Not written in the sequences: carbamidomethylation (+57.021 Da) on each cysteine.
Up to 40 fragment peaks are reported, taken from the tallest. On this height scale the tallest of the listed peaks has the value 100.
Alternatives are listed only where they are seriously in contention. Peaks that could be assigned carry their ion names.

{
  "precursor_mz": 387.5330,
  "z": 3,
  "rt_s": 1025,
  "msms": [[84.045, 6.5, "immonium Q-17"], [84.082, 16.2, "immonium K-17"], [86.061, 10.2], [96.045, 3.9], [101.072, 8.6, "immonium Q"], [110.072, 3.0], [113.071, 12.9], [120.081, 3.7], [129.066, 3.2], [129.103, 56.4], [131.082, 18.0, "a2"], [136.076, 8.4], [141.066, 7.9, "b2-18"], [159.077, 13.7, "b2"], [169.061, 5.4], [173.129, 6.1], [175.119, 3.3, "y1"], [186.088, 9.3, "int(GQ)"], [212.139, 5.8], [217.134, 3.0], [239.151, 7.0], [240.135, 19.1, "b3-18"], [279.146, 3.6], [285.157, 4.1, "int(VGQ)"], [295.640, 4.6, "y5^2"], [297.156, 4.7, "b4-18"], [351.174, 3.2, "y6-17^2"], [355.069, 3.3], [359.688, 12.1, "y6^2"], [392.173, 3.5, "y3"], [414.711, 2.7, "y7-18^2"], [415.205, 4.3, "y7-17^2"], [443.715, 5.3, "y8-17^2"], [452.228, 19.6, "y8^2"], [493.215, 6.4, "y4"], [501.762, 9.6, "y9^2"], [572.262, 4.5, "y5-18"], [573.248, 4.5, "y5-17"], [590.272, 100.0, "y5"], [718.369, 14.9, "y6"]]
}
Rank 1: GTVGQKPTCGR
Certainty: near certain
Modified residues: only the fixed ones; Mass error: +0.3 ppm; Organism: Mus musculus; Order taken from the database: G1-T2, G4-Q5, C9-G10

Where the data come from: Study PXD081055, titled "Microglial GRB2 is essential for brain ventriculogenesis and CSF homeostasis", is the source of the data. Origin (species): Mus musculus. Sample conditions: material: whole brain; genotype: wild type (Grb2 fl/fl control). Proteolysis was carried out with trypsin. Spectra from Q Exactive Plus, fragmentation method HCD.